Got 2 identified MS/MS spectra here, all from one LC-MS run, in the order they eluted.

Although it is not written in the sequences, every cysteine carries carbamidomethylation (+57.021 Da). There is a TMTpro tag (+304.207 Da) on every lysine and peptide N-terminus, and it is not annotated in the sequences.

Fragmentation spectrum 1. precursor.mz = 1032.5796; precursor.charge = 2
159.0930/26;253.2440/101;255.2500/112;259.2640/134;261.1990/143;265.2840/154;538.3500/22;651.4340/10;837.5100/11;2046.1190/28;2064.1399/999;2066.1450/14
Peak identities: 538.3500: y2; 651.4340: y3; 837.5100: y4; 2064.1399: parent; 159.0930: imm. W
Putative peptide: SLSTFQQMWISK
Probability correct: 90%
Mods: only the fixed ones
Molecular formula: C82[13C]14H152N18[15N]4O25S
Theoretical neutral mass: 2063.1371 Da
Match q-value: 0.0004

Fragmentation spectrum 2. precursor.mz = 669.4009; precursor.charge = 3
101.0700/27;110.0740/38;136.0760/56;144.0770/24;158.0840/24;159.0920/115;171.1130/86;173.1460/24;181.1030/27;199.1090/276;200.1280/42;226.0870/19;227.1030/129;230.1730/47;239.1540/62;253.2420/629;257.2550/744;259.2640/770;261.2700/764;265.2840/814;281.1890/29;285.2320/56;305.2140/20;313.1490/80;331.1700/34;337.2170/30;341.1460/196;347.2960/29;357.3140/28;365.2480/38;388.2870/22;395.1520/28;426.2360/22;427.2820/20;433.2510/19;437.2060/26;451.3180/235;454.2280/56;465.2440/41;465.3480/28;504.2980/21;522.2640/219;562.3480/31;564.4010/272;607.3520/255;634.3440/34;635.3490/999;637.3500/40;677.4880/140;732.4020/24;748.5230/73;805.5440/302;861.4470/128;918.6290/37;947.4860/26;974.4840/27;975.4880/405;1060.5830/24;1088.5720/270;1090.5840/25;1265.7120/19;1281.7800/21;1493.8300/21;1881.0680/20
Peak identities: 451.3180: y1; 564.4010: y2; 677.4880: y3; 748.5230: y4; 805.5440: y5; 918.6290: y6; 465.2440: b1; 522.2640: b2; 635.3490: b3; 732.4020: b4; 861.4470: b5; 975.4880: b6; 1088.5720: b7; 607.3520: a3; 947.4860: a6; 341.1460: int. PEN; 454.2280: int. IPEN; 305.2140: intact tag
Putative peptide: CGIPENLIGALLK
Probability correct: 99%
Mods: only the fixed ones
Molecular formula: C78[13C]14H158N18[15N]4O24S
Theoretical neutral mass: 2005.1891 Da
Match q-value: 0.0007

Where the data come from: The sample derives from Cricetulus griseus. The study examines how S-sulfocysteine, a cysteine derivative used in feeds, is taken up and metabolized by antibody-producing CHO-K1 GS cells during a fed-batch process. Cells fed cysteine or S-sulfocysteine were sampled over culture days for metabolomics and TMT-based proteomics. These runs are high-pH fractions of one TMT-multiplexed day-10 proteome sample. The proteins underwent trypsin digestion. The instrument was timsTOF Pro.